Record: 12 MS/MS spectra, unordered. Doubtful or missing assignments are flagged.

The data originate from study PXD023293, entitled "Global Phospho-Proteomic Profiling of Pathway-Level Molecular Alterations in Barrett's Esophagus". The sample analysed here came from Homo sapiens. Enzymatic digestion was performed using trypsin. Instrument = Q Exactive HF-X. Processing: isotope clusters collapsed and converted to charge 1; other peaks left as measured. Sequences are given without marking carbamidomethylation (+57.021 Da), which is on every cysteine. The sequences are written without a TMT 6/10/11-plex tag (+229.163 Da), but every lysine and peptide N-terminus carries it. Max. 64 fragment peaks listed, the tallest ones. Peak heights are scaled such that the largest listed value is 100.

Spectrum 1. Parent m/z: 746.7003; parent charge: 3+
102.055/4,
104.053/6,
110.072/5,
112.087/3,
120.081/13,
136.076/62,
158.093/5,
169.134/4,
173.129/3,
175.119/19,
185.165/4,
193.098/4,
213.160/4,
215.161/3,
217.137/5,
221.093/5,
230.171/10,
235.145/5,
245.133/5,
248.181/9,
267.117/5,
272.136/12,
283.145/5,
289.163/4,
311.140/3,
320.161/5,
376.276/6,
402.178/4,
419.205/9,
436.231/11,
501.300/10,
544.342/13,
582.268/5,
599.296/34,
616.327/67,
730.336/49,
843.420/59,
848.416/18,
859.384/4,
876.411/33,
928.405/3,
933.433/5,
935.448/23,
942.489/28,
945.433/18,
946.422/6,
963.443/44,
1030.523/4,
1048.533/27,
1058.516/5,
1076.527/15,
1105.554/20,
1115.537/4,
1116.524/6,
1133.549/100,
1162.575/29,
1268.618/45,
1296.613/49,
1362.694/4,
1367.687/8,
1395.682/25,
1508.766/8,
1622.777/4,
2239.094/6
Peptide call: RDDMESLGYVLMYFNR (0.99)
PTMs: only the fixed ones
Share of listed intensity explained: 93%
Bonds covered: 13 of 15
Fragment assignments: y1 +R (175.12) | y2 +N (289.16) | y3 +F (436.23) | y4 +Y (599.30) | y5 +M (730.34) | y6 +L (843.42) | y7 +V (942.49) | y8 +Y (1105.55) | y9 +G (1162.58) | y11 +SL (1362.69) | y13 +ME (1622.78) | b2 +RD (501.30) | b3 +D (616.33) | b5 +ME (876.41) | b6 +S (963.44) | b7 +L (1076.53) | b8 +G (1133.55) | b9 +Y (1296.61) | b10 +V (1395.68) | b11 +L (1508.77) | y1-NH3 (158.09) | y2-NH3 (272.14) | y3-NH3 (419.21) | y4-NH3 (582.27) | b5-NH3 (859.38) | b6-H2O (945.43) | b6-NH3 (946.42) | b7-H2O (1058.52) | b8-H2O (1115.54) | b8-NH3 (1116.52) | a5 (848.42) | a6 (935.45) | a7 (1048.53) | a9 (1268.62) | a10 (1367.69) | VL-CO internal (185.17) | GY-CO internal (193.10) | VL internal (213.16) | LM-CO internal (217.14) | GY internal (221.09) | LM internal (245.13) | YF-CO internal (283.15) | YF internal (311.14) | GYV internal (320.16) | imm. E (102.06) | imm. M (104.05) | imm. R-NH3 (112.09) | imm. F (120.08) | imm. Y (136.08) | tag ion (230.17)

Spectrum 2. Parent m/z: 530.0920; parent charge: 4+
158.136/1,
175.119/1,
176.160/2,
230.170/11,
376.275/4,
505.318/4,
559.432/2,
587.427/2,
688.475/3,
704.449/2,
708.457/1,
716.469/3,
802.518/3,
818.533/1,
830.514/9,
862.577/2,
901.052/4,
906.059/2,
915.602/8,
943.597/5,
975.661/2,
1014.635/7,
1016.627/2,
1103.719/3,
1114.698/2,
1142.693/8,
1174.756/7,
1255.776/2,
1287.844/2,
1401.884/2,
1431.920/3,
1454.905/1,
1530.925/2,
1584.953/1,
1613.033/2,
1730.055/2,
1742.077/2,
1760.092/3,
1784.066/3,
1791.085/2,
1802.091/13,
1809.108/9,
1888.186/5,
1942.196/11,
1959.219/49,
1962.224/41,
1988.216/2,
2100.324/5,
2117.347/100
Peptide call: KENIAQLKEK (0.99)
PTMs: only the fixed ones
Share of listed intensity explained: 54%
Bonds covered: 9 of 9
Fragment assignments: y1 +K (376.28) | y2 +E (505.32) | y3 +K (862.58) | y4 +L (975.66) | y5 +Q (1103.72) | y6 +A (1174.76) | y7 +I (1287.84) | y8 +N (1401.88) | y9 +E (1530.93) | b1 +K (587.43) | b2 +E (716.47) | b3 +N (830.51) | b4 +I (943.60) | b5 +A (1014.64) | b6 +Q (1142.69) | b7 +L (1255.78) | b8 +K (1613.03) | b9 +E (1742.08) | a1 (559.43) | a2 (688.48) | a3 (802.52) | a4 (915.60) | a6 (1114.70) | prec (2117.35) | tag ion (230.17)

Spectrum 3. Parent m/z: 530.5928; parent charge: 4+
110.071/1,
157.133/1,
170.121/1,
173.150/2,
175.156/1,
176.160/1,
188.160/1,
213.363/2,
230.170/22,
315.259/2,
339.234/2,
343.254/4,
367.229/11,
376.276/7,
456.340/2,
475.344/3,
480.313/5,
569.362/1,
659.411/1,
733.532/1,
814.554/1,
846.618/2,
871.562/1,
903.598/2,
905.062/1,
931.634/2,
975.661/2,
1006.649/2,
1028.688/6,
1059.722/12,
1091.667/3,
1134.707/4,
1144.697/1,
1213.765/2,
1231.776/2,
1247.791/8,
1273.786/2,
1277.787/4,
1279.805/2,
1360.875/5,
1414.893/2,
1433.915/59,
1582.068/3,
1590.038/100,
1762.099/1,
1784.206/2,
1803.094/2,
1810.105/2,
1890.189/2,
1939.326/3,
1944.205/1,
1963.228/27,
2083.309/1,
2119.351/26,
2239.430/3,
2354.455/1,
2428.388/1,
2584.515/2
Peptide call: VSELKEELKK (0.60); SIEIKDELKK (0.15)
Another sequence also explains some of the peaks.
Fragment assignments, taking the likeliest candidate: y1 +K (376.28) | y2 +K (733.53) | y3 +L (846.62) | y4 +E (975.66) | b6 (1144.70) | prec (2119.35) | tag ion (230.17)

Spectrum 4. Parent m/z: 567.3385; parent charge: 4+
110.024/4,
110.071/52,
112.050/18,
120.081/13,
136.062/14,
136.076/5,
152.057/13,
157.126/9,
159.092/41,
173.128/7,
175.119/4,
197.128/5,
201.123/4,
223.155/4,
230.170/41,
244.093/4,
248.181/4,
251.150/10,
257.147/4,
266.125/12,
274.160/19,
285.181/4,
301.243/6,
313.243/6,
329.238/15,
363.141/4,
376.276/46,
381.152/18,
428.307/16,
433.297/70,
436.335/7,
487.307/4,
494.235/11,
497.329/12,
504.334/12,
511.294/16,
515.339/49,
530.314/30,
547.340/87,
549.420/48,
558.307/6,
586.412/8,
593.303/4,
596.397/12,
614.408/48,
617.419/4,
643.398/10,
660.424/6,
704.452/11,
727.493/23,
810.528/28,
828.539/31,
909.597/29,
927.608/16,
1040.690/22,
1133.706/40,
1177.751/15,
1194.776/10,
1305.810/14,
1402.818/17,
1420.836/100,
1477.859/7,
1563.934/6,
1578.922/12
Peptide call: VVSVLTVLHQDWLNGK (0.99)
PTMs: only the fixed ones
Share of listed intensity explained: 75%
Bonds covered: 15 of 15
Fragment assignments: y1 +K (376.28) | y2 +G (433.30) | y3 +N (547.34) | y4 +L (660.42) | b1 +V (329.24) | b2 +V (428.31) | b3 +S (515.34) | b4 +V (614.41) | b5 +L (727.49) | b6 +T (828.54) | b7 +V (927.61) | b8 +L (1040.69) | b9 +H (1177.75) | b10 +Q (1305.81) | b11 +D (1420.84) | y3-NH3 (530.31) | y4-NH3 (643.40) | b3-H2O (497.33) | b4-H2O (596.40) | b6-H2O (810.53) | b7-H2O (909.60) | b11-H2O (1402.82) | a1 (301.24) | a4 (586.41) | TV-CO internal (173.13) | TV internal (201.12) | LH-CO internal (223.16) | QD internal (244.09) | LH internal (251.15) | HQ internal (266.13) | HQD internal (381.15) | LHQD internal (494.24) | imm. H (110.07) | imm. W (159.09) | tag ion (230.17)

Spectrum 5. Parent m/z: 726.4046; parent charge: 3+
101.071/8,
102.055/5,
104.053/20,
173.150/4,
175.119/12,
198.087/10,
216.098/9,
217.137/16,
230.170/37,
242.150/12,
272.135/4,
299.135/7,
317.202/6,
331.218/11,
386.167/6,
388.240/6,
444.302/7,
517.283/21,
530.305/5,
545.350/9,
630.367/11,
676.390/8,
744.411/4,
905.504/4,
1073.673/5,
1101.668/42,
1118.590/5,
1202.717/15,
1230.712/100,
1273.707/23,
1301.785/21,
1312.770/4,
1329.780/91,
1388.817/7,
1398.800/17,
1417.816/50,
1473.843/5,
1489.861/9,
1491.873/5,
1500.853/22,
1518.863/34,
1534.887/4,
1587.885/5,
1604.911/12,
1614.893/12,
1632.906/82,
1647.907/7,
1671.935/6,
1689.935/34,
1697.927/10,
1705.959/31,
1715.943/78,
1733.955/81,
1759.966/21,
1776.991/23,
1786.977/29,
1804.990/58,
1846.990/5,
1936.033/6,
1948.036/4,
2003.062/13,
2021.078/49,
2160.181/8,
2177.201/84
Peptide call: TITMLDEQKEQLNR (0.90)
PTMs: only the fixed ones
Share of listed intensity explained: 22%
Bonds covered: 8 of 13
Fragment assignments: y1 +R (175.12) | y4 +QLN (530.31) | y8 (1273.71) | y13 (1846.99) | b1 +T (331.22) | b2 +I (444.30) | b3 +T (545.35) | b4 +M (676.39) | b9 (1518.86) | b10 +E (1647.91) | y2-NH3 (272.14) | b9-H2O (1500.85) | prec (2177.20) | imm. Q (101.07) | imm. E (102.06) | imm. M (104.05) | tag ion (230.17)

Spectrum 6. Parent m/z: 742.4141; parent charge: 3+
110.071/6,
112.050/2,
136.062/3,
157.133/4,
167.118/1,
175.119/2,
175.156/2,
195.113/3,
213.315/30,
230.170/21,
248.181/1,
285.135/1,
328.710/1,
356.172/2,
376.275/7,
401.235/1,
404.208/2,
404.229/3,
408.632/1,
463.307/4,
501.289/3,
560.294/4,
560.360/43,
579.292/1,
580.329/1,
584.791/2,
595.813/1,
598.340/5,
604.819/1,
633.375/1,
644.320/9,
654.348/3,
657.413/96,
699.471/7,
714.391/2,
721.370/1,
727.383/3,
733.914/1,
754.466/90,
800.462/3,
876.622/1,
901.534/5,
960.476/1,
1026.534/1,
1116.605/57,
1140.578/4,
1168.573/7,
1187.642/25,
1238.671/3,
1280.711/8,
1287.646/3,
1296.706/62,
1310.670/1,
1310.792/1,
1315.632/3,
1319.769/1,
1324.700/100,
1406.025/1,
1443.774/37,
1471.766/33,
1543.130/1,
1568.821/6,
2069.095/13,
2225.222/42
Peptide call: GNQDKDAHFPPPSK (0.99)
PTMs: only the fixed ones
Share of listed intensity explained: 83%
Bonds covered: 11 of 13
Fragment assignments: y1 +K (376.28) | y2 +S (463.31) | y3 +P (560.36) | y4 +P (657.41) | y5 +P (754.47) | y6 +F (901.53) | b2 +GN (401.24) | b4 +QD (644.32) | b5++ +K (501.29) | b6 +D (1116.61) | b7 +A (1187.64) | b8 +H (1324.70) | b9 +F (1471.77) | b10 +P (1568.82) | b9-H2O++ (727.38) | a8 (1296.71) | a9 (1443.77) | prec (2225.22) | PP-CO internal (167.12) | PP internal (195.11) | HF internal (285.14) | AHF internal (356.17) | imm. H (110.07) | tag ion (230.17)

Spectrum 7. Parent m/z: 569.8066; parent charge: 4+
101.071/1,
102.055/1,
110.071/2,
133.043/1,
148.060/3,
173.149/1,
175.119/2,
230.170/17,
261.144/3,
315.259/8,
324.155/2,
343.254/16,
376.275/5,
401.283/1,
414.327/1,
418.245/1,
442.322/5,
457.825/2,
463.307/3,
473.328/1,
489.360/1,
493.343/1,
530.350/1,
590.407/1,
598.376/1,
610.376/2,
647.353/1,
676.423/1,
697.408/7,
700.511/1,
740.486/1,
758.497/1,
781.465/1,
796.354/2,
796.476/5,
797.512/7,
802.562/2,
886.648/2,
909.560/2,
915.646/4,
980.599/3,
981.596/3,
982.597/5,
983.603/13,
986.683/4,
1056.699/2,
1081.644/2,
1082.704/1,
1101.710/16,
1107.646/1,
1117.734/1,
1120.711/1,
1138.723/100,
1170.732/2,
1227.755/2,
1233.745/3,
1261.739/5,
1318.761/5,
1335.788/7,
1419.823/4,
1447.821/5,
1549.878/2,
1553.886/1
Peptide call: TSMCSIQSAPPEPATLK (0.90)
PTMs: only the fixed ones
Share of listed intensity explained: 12%
Bonds covered: 6 of 16
Fragment assignments: y1 +K (376.28) | y2 +L (489.36) | y3 +T (590.41) | y5 +PA (758.50) | y8 +PPE (1081.64) | b5 (796.35) | y5-H2O (740.49) | y13-H2O (1549.88) | imm. Q (101.07) | imm. E (102.06) | imm. C(cam) (133.04) | tag ion (230.17)

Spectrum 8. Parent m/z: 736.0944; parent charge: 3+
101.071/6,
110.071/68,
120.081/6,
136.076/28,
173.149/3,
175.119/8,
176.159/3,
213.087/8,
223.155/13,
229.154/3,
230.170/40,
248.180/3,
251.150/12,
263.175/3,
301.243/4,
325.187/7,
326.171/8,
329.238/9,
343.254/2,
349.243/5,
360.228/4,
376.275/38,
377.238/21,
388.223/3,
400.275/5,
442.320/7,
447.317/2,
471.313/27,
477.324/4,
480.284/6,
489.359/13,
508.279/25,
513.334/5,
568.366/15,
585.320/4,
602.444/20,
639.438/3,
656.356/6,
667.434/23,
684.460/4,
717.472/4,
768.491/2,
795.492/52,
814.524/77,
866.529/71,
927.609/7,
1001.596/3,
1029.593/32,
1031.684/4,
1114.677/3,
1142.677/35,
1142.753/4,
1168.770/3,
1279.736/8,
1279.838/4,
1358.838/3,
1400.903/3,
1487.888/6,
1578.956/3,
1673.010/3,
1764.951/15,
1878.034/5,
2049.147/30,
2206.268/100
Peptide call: VLPGKYLEEIATQMR (0.70)
Fragment assignments: y1 +R (175.12) | y13 (1764.95) | y14 +L (1878.03) | b1 +V (329.24) | b2 +L (442.32) | b5++ +PGK (477.32) | b8 +YLE (1358.84) | b9 +E (1487.89) | a1 (301.24) | prec (2206.27) | imm. Q (101.07) | imm. Y (136.08) | tag ion (230.17)

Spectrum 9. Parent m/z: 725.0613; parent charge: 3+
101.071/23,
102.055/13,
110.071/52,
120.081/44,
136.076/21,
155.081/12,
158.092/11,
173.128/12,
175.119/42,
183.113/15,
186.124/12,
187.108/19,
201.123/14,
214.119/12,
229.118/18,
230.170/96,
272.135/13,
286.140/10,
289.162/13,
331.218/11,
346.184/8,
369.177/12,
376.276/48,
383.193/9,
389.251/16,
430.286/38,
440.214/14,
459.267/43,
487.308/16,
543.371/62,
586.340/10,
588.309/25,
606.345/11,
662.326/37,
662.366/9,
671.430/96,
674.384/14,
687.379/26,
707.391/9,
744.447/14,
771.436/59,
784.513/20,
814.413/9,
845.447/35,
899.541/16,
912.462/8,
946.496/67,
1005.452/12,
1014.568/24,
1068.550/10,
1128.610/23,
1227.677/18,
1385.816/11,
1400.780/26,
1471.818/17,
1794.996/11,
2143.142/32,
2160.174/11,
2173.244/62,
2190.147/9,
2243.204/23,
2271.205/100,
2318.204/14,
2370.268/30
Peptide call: TVLQIDDNVTSAVEGINR (0.99)
PTMs: only the fixed ones
Share of listed intensity explained: 45%
Bonds covered: 15 of 17
Fragment assignments: y1 +R (175.12) | y2 +N (289.16) | y4 +GI (459.27) | y5 +E (588.31) | y6 +V (687.38) | y8 +SA (845.45) | y9 +T (946.50) | b1 +T (331.22) | b2 +V (430.29) | b3 +L (543.37) | b4 +Q (671.43) | b5 +I (784.51) | b6 +D (899.54) | b7 +D (1014.57) | b8 +N (1128.61) | b9 +V (1227.68) | y1-NH3 (158.09) | y2-NH3 (272.14) | VEG internal (286.14) | imm. Q (101.07) | imm. E (102.06) | tag ion (230.17)

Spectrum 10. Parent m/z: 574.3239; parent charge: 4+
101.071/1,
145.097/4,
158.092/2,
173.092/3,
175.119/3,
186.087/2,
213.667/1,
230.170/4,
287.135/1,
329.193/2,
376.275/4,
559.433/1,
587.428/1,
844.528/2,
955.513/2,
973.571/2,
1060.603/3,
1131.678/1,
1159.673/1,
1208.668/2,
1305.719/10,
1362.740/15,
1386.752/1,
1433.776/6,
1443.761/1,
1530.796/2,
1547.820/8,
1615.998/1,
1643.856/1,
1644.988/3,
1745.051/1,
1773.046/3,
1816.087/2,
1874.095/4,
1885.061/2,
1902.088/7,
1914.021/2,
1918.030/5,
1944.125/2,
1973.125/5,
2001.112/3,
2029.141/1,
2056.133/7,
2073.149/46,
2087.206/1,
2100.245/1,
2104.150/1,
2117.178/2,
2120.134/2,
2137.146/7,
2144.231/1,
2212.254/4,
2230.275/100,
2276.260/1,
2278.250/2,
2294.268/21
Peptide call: KQEESVQKQEAM[Oxidation]R (0.90)
PTMs: oxidation on M12
Share of listed intensity explained: 22%
Bonds covered: 10 of 12
Fragment assignments: y1 +R (175.12) | b1 +K (587.43) | b3 +QE (844.53) | b4 +E (973.57) | b5 +S (1060.60) | b6 +V (1159.67) | b8 +QK (1644.99) | b9 +Q (1773.05) | b10 +E (1902.09) | b11 +A (1973.13) | y1-NH3 (158.09) | y3-CH4SO (329.19) | y10-CH4SO (1386.75) | y12-CH4SO (1643.86) | b10-NH3 (1885.06) | a1 (559.43) | a6 (1131.68) | a9 (1745.05) | a10 (1874.10) | prec (2294.27) | imm. Q (101.07) | tag ion (230.17)

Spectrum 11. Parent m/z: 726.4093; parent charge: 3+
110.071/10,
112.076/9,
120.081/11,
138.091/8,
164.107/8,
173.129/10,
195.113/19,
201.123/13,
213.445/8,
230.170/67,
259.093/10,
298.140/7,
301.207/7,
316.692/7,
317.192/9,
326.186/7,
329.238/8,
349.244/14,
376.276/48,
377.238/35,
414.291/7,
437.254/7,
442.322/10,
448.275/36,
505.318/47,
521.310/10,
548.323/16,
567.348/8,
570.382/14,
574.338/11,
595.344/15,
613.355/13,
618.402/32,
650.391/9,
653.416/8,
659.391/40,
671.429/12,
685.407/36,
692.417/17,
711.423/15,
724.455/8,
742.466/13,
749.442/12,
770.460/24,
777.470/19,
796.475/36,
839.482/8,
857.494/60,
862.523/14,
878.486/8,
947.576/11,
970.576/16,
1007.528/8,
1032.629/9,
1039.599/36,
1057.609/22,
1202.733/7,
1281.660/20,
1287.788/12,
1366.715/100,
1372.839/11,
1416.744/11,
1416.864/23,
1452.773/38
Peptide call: VLQTADISIEEMIEK (0.99)
PTMs: only the fixed ones
Share of listed intensity explained: 36%
Bonds covered: 14 of 14
Fragment assignments: y1 +K (376.28) | y2 +E (505.32) | y3 +I (618.40) | y4 +M (749.44) | y5 +E (878.49) | y6 +E (1007.53) | b1 +V (329.24) | b2 +L (442.32) | b3 +Q (570.38) | b4 +T (671.43) | b5 +A (742.47) | b6 +D (857.49) | b7 +I (970.58) | b8 +S (1057.61) | b4-H2O (653.42) | b5-H2O (724.46) | b6-H2O (839.48) | b8-H2O (1039.60) | tag ion (230.17)

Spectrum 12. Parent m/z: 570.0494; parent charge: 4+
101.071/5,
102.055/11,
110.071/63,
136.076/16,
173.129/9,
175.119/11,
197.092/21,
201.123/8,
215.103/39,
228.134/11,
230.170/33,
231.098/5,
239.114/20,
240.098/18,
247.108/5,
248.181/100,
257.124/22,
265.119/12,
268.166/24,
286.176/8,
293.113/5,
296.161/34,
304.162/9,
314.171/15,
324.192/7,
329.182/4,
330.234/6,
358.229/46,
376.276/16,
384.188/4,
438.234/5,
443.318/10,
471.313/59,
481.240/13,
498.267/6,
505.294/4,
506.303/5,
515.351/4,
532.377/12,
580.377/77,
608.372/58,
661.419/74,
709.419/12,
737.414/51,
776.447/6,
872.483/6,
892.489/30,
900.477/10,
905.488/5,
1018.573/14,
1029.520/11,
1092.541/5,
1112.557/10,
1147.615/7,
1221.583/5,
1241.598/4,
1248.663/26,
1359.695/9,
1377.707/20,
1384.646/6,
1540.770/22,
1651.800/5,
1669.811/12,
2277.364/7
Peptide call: QLHEYETELEDERK (0.99)
PTMs: only the fixed ones
Share of listed intensity explained: 62%
Bonds covered: 13 of 13
Fragment assignments: y1 +K (376.28) | y2 +R (532.38) | y3 +E (661.42) | y4 +D (776.45) | y5 +E (905.49) | y6 +L (1018.57) | y7 +E (1147.62) | y8 +T (1248.66) | y9 +E (1377.71) | y10 +Y (1540.77) | y11 +E (1669.81) | b1 +Q (358.23) | b2 +L (471.31) | b3 +H (608.37) | b4 +E (737.41) | b5 +Y (900.48) | b6 +E (1029.52) | y2-NH3 (515.35) | y9-H2O (1359.70) | y11-H2O (1651.80) | b7-H2O (1112.56) | b8-H2O (1241.60) | a1 (330.23) | a2 (443.32) | a3 (580.38) | a4 (709.42) | a5 (872.48) | ET internal (231.10) | EY-CO internal (265.12) | EY internal (293.11) | imm. Q (101.07) | imm. E (102.06) | imm. H (110.07) | imm. Y (136.08) | tag ion (230.17)